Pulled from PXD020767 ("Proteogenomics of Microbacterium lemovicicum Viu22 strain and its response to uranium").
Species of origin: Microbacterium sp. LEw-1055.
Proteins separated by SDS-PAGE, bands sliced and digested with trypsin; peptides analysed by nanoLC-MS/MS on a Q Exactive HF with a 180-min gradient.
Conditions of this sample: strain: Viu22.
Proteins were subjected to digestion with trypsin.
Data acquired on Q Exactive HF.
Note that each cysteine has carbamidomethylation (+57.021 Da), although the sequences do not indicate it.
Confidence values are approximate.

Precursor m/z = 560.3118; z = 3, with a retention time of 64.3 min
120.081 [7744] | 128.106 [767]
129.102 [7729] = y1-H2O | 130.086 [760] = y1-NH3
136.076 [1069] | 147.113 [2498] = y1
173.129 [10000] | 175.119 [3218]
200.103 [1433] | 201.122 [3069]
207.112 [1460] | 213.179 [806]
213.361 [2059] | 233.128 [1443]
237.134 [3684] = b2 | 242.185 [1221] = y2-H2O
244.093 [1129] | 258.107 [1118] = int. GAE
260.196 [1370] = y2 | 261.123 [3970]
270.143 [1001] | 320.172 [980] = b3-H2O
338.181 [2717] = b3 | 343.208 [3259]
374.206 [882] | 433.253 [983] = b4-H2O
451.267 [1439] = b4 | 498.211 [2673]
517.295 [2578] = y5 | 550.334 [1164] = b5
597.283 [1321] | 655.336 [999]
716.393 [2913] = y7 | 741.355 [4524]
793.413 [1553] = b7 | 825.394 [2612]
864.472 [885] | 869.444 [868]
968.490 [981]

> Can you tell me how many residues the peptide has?
A total of 16 residues.

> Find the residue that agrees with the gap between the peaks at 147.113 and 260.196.
The difference is 113.083, which corresponds to leucine or isoleucine (L/I), residue mass 113.084.

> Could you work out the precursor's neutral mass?
Neutral mass = 3 × (m/z − 1.00728) = 1677.914 Da.

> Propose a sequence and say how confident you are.
VHTLVQDAVAQGAELK
Probability: 99%
Next best: nothing close

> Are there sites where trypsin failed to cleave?
No site was missed.